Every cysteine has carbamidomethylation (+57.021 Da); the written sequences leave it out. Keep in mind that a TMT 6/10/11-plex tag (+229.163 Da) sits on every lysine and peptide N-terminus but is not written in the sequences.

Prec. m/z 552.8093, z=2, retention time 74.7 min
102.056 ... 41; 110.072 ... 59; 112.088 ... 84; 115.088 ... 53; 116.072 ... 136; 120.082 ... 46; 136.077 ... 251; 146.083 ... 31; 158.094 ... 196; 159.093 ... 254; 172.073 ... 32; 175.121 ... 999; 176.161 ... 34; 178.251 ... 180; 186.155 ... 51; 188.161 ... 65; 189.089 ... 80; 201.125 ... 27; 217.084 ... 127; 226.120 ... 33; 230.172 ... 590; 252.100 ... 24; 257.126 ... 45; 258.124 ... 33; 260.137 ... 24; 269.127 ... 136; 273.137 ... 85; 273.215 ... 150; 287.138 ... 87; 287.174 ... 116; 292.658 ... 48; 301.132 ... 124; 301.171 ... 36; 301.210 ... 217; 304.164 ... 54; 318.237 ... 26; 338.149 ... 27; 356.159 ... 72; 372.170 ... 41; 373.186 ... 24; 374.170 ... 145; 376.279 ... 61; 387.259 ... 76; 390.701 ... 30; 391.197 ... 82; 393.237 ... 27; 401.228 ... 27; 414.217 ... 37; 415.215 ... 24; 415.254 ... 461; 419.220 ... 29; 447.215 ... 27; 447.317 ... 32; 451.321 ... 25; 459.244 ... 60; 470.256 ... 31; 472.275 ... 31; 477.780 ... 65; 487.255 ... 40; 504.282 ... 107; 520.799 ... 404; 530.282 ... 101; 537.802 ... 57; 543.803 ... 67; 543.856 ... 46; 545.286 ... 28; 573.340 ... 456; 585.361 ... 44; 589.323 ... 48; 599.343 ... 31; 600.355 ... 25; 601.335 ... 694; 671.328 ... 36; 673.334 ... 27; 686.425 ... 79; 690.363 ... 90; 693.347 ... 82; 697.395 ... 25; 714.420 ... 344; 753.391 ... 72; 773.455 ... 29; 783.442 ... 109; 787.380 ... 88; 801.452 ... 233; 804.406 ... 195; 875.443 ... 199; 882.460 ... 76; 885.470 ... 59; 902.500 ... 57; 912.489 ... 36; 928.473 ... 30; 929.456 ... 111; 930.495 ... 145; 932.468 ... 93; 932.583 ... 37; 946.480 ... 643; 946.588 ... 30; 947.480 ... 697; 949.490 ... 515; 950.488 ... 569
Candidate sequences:
#1 ANWLSER - 99%
Monoisotopic mass: 1103.5926 Da; Precursor mass error: +10.3 ppm; Backbone bonds with an ion: 6 of 6; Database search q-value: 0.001; Organism: Desulfitobacterium hafniense; Measured neutral mass: 1103.604 Da; Order not shown by the fragments: none
Peak annotations: 175.12: y1; 601.34: b3; 230.17: whole tag; 415.25: b2; 573.34: a3; 714.42: b4; 159.09: immonium W; 801.45: b5; 301.21: b1; 158.09: y1-NH3; 804.41: y6; 273.22: a1; 374.17: y3-NH3; 930.50: b6; 217.08: int SE; 301.13: int NW; 783.44: b5-H2O; 504.28: y4; 690.36: y5; 787.38: y6-NH3; 287.14: y2-NH3; 273.14: int NW-CO; 112.09: immonium R-NH3; 391.20: y3; 189.09: int SE-CO; 686.43: a4; 387.26: a2; 543.80: precursor-H2O++; 902.50: a6; 304.16: y2; 102.06: immonium E; 487.26: y4-NH3; 414.22: int NWL; 912.49: b6-H2O; 773.46: a5; 201.13: int LS; 673.33: y5-NH3; 697.40: b4-NH3; 373.19: y3-H2O

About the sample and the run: This one is from Desulfitobacterium hafniense DCB-2. Sample details: strain: DCB-2; material: cells; extract: OFF-Gel peptide fraction; fraction: 08. For digestion, trypsin was used. MS/MS on Orbitrap Fusion Lumos, fragmentation by HCD.